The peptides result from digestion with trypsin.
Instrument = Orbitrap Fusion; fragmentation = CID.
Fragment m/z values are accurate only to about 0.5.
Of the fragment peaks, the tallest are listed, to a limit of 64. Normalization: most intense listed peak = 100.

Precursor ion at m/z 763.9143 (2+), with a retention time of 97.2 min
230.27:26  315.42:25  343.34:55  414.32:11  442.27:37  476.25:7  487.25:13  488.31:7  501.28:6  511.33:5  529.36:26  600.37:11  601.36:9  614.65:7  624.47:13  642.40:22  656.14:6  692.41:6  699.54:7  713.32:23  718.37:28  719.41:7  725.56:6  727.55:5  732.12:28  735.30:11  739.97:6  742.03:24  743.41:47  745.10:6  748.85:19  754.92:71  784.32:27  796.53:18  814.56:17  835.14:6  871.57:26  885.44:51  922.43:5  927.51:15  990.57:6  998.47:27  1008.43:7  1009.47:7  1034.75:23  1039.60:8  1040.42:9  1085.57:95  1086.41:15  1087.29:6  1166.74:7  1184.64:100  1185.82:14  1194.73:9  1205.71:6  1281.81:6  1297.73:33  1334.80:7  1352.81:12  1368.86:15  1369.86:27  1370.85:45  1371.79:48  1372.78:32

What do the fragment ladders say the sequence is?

Taking the precursor at m/z 763.9143 with its charge of 2+, we get a neutral mass of 1525.814 Da.

y ions in order from the C-terminus, measured from water plus a proton (19.018):
y? 656.14: +637.12 = a gap, left open
y? 713.32: +57.18 = G
y? 784.32: +71.00 = A
y? 885.44: +101.12 = T
y? 998.47: +113.03 = L/I
y? 1085.57: +87.10 = S
y? 1184.64: +99.07 = V
MH+ exceeds the last y ion by 342.18, corresponding to L/I with the terminal +229.16

b series, read from the N-terminus, beginning at a proton (1.007):
b1 343.34: +342.33 = L/I with the terminal +229.16
b2 442.27: +98.93 = V
b3 529.36: +87.09 = S
b4 642.40: +113.04 = L/I
b5 743.41: +101.01 = T
b6 814.56: +71.15 = A
b7 871.57: +57.01 = G
b8 1034.75: +163.18 = Y
b9 1194.73: +159.98 = C(+57.02)
b10 1281.81: +87.08 = S
b11 1352.81: +71.00 = A
The last b ion falls 156.00 short of MH+ minus water, which corresponds to R

(tmt)-LVSLTAGYC(cam)SAR, calculated mass 1525.813 Da, is the peptide that was matched. The masses do not tell L from I, so that choice is not read from the ladders.

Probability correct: 99%
Fragment ions: 656.14 y5, 713.32 y6, 784.32 y7, 885.44 y8, 998.47 y9, 1085.57 y10, 1184.64 y11, 343.34 b1, 442.27 b2, 529.36 b3, 642.40 b4, 743.41 b5, 814.56 b6, 871.57 b7, 1034.75 b8, 1194.73 b9, 1281.81 b10, 1352.81 b11, 476.25 y4-NH3, 511.33 b3-H2O, 624.47 b4-H2O, 725.56 b5-H2O, 796.53 b6-H2O, 1334.80 b11-H2O, 315.42 a1, 414.32 a2, 501.28 a3, 614.65 a4, 754.92 precursor-H2O^2, 1086.41 y10 iso1, 1185.82 y11 iso1